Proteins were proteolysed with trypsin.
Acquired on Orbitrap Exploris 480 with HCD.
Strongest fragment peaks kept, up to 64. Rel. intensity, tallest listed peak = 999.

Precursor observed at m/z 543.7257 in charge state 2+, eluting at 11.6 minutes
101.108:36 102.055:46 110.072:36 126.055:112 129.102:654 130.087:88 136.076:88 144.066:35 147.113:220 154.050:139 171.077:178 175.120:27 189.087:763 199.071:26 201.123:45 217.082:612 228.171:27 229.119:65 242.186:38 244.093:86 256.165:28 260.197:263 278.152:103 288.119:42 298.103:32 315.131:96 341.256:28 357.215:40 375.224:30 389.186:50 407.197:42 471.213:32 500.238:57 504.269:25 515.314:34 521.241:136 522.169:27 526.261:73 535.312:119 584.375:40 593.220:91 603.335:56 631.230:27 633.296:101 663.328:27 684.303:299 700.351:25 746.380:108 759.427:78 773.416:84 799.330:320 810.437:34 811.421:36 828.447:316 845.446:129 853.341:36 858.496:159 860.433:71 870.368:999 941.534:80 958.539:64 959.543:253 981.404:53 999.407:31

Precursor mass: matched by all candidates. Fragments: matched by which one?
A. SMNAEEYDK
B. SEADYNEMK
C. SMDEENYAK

SEADYNEMK, option B.

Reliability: 99%
Fragment assignments: 870.368 -> y7, 189.087 -> a2, 129.102 -> y1-18, 217.082 -> b2, 799.330 -> y6, 684.303 -> y5, 147.113 -> y1, 521.241 -> y4, 278.152 -> y2, 136.076 -> imm. Y, 130.087 -> y1-17, 244.093 -> int. NE, 981.404 -> y8-18, 389.186 -> y3-18, 102.055 -> imm. E, 288.119 -> b3, 407.197 -> y3, 853.341 -> y7-17, 101.108 -> imm. K, 999.407 -> y8, 199.071 -> b2-18